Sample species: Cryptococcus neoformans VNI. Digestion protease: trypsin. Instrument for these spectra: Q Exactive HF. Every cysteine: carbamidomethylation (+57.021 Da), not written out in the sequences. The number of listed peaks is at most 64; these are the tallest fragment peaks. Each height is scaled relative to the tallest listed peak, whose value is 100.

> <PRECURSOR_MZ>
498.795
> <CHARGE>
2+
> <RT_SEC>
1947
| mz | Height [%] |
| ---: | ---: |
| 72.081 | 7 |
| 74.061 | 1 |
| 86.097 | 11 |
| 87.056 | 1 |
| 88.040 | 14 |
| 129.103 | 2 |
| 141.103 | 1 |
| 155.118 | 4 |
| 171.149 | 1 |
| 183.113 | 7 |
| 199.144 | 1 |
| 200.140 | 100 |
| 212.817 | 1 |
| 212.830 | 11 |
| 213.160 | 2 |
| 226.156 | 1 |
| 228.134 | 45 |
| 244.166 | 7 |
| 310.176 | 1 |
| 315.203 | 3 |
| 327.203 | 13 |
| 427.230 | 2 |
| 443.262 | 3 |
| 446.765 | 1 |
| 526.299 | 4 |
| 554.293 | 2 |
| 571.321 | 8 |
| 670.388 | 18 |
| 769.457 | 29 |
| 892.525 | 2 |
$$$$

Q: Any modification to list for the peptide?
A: Nope.

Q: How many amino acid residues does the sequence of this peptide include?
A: The peptide is 9 residues long.

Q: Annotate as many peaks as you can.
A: y2 at 244.17, y3 at 315.20, y4 at 443.26, y5 at 571.32, y6 at 670.39, y7 at 769.46, b2 at 228.13, b3 at 327.20, y1-H2O at 129.10, y2-H2O at 226.16, y5-NH3 at 554.29, b3-NH3 at 310.18, a1 at 87.06, a2 at 200.14, int(VV-CO) at 171.15, int(VV) at 199.14, int(IV) at 213.16, int(VQQA) at 427.23, Imm-V at 72.08, Imm-L/I at 86.10

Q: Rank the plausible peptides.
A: NIVVQQAPK
Match probability: 99%

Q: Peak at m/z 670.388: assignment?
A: The peak at m/z 670.388 is assigned to y6, which represents the last 6 residues (VQQAPK), charge 1+.